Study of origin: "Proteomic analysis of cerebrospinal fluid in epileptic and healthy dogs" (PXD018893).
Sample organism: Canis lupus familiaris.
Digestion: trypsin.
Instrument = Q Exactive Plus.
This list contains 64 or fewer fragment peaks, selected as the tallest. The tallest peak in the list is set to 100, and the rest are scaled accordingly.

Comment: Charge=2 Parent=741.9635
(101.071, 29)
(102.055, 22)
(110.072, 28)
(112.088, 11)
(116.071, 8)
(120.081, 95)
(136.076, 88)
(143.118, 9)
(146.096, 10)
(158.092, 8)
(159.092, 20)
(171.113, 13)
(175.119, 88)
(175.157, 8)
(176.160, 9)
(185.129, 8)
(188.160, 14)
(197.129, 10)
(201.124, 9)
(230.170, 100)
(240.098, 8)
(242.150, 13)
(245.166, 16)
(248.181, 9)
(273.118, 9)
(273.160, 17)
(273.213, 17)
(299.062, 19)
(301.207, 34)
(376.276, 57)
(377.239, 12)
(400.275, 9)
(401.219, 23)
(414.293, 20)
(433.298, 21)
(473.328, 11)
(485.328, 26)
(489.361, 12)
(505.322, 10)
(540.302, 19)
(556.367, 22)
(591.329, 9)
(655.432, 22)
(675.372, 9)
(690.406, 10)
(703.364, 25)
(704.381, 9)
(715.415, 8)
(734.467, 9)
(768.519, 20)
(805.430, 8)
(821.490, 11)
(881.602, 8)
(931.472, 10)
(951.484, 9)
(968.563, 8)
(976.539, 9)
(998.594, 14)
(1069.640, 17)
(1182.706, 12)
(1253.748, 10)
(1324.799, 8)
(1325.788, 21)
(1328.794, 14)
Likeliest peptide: (tmt)-ALAAVLLQALDR
How sure: firm
Modifications: a TMT 6/10/11-plex tag on the N-terminus; Error: -0.5 ppm; Bond coverage: 8 of 11; Order not shown by the fragments: Q8-D11
Assigned peaks:
(101.071, 29) <immonium Q>
(102.055, 22) <n/a>
(110.072, 28) <n/a>
(112.088, 11) <immonium R-NH3>
(116.071, 8) <n/a>
(120.081, 95) <n/a>
(136.076, 88) <n/a>
(143.118, 9) <n/a>
(146.096, 10) <n/a>
(158.092, 8) <y1-NH3+>
(159.092, 20) <n/a>
(171.113, 13) <n/a>
(175.119, 88) <y1+>
(175.157, 8) <n/a>
(176.160, 9) <n/a>
(185.129, 8) <n/a>
(188.160, 14) <n/a>
(197.129, 10) <n/a>
(201.124, 9) <n/a>
(230.170, 100) <cleaved tag>
(240.098, 8) <n/a>
(242.150, 13) <int. AAV>
(245.166, 16) <n/a>
(248.181, 9) <n/a>
(273.118, 9) <y2-NH3+>
(273.160, 17) <n/a>
(273.213, 17) <a1+>
(299.062, 19) <n/a>
(301.207, 34) <b1+>
(376.276, 57) <n/a>
(377.239, 12) <n/a>
(400.275, 9) <n/a>
(401.219, 23) <n/a>
(414.293, 20) <b2+>
(433.298, 21) <n/a>
(473.328, 11) <n/a>
(485.328, 26) <b3+>
(489.361, 12) <n/a>
(505.322, 10) <n/a>
(540.302, 19) <n/a>
(556.367, 22) <b4+>
(591.329, 9) <n/a>
(655.432, 22) <b5+>
(675.372, 9) <n/a>
(690.406, 10) <n/a>
(703.364, 25) <n/a>
(704.381, 9) <n/a>
(715.415, 8) <y6+>
(734.467, 9) <n/a>
(768.519, 20) <b6+>
(805.430, 8) <n/a>
(821.490, 11) <n/a>
(881.602, 8) <b7+>
(931.472, 10) <n/a>
(951.484, 9) <n/a>
(968.563, 8) <n/a>
(976.539, 9) <n/a>
(998.594, 14) <y9+>
(1069.640, 17) <y10+>
(1182.706, 12) <y11+>
(1253.748, 10) <n/a>
(1324.799, 8) <n/a>
(1325.788, 21) <n/a>
(1328.794, 14) <n/a>